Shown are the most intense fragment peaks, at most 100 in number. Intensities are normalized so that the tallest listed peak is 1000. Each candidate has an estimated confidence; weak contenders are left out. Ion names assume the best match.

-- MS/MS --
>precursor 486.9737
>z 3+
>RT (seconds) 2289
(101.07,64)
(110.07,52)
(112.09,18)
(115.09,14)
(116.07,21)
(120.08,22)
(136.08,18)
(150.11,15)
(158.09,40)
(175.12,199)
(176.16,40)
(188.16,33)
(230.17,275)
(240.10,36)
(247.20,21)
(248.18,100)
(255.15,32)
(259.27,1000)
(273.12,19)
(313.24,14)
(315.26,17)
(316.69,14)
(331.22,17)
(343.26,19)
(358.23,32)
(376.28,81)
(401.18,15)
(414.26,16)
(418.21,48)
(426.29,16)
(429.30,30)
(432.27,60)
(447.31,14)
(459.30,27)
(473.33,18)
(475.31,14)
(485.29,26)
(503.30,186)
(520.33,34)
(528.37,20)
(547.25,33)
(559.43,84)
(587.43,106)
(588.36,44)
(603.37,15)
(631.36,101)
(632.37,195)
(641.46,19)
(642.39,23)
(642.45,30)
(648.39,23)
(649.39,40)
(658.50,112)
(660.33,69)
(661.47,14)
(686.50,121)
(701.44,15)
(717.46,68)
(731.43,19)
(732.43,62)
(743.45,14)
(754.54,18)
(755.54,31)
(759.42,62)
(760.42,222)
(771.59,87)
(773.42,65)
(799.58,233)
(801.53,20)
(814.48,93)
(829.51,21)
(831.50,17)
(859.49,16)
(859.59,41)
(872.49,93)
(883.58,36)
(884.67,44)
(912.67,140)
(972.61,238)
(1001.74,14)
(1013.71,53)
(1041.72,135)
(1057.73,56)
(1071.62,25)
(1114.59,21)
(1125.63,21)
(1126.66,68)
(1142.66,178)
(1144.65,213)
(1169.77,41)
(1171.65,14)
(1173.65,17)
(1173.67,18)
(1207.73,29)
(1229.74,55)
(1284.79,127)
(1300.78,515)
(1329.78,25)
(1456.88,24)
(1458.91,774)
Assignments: [(101.07, "immonium Q"), (112.09, "immonium R-NH3"), (158.09, "y1-NH3"), (175.12, "y1"), (230.17, "intact tag"), (273.12, "y2-NH3"), (401.18, "y3-NH3"), (418.21, "y3"), (547.25, "y4"), (559.43, "a1"), (587.43, "b1"), (658.50, "a2"), (660.33, "y5"), (686.50, "b2"), (771.59, "a3"), (773.42, "y6"), (799.58, "b3"), (872.49, "y7"), (884.67, "a4"), (912.67, "b4"), (1013.71, "a5"), (1041.72, "b5"), (1169.77, "b6"), (1284.79, "b7"), (1458.91, "p")]
Best candidate: [+229.1629]-K[+229.1629]VLLEQDR (99%)
Chemical formula: C59[13C]8H117N15[15N]2O18; Calculated monoisotopic mass: 1457.8972 Da; Precursor mass error: +1.4 ppm; Share of listed intensity explained: 38%; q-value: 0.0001; Protein's organism: Bacillus subtilis; Residues whose order the peaks leave open: none

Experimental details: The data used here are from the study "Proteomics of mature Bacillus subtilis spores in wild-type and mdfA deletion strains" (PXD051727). Organism: Bacillus subtilis PY79. Recorded for this sample: strain: PY79; material: mature spores; extract: high pH reversed-phase peptide fraction; fraction: 5. Enzyme: trypsin. MS instrument: Orbitrap Fusion.